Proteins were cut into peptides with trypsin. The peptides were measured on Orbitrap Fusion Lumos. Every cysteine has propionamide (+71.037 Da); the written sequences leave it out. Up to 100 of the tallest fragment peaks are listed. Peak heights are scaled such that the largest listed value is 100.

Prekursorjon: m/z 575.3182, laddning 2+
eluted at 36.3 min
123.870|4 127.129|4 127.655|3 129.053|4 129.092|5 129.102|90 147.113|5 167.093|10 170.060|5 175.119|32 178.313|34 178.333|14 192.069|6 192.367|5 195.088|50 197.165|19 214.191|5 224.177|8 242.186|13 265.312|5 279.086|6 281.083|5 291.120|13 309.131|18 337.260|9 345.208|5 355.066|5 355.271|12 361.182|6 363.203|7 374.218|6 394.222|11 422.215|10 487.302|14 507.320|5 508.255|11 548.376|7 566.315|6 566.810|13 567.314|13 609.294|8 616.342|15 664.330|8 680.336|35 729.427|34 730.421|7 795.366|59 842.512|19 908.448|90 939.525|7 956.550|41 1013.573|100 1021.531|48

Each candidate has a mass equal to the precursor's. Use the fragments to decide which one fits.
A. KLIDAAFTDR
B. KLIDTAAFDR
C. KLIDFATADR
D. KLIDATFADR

D, sequence KLIDATFADR.

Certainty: 0.99
Identified fragments: 175.119 y1 | 361.182 y3 | 508.255 y4 | 609.294 y5 | 680.336 y6 | 795.366 y7 | 908.448 y8 | 1021.531 y9 | 242.186 b2 | 355.271 b3 | 224.177 b2-18 | 337.260 b3-18 | 214.191 a2 | 566.315 parent-18(2+)
Another precursor seems to contribute: HGNILEIAQR (2+, m/z 575.82): 195.088 b2 | 309.131 b3 | 374.218 y3 | 422.215 b4 | 487.302 y4 | 616.342 y5 | 729.427 y6 | 842.512 y7 | 956.550 y8 | 1013.573 y9